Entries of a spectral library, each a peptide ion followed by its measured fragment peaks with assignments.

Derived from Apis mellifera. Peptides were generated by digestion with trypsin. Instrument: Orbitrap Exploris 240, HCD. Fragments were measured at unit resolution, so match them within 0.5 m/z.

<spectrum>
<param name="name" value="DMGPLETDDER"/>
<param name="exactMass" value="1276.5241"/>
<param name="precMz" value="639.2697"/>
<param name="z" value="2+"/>
<mz>127.16 129.19 130.16 131.26 136.18 147.21 155.21 171.24 172.16 173.16 175.23 183.18 184.21 185.24 187.20 197.17 199.20 201.19 211.23 212.22 214.20 216.20 217.19 219.18 225.20 226.21 230.21 240.18 242.27 243.21 244.19 245.22 247.18 268.27 282.26 283.20 286.25 304.27 305.19 313.26 317.25 328.26 353.30 358.26 411.25 419.29 562.31 620.36 621.36 622.35 635.35 636.33 661.37 746.41 764.37 765.29 877.51 878.42 974.58 1031.55 1032.59 1033.64 1035.57 1036.61</mz>
<intensity>39 43 20 55 90 30 55 79 22 24 55 64 20 29 19 19 30 20 36 23 20 20 52 79 34 24 20 19 30 19 57 29 33 19 27 21 20 100 19 23 19 21 22 34 19 27 37 27 29 20 63 22 25 20 80 29 52 21 32 36 30 20 23 36</intensity>
<ann>"" "" "" "" "" "" "" "" "" "" "y1" "" "" "" "" "" "" "" "" "" "" "" "" "a2" "" "" "" "" "" "" "" "" "b2" "" "" "" "y2-18 or b3-18" "y2" "" "" "" "" "" "" "" "y3" "" "" "" "" "y5" "y5 M+1" "" "y6-18" "y6" "y6 M+1" "y7" "y7 M+1" "y8" "y9" "y9 M+1" "" "" ""</ann>
</spectrum>
Match probability: 99%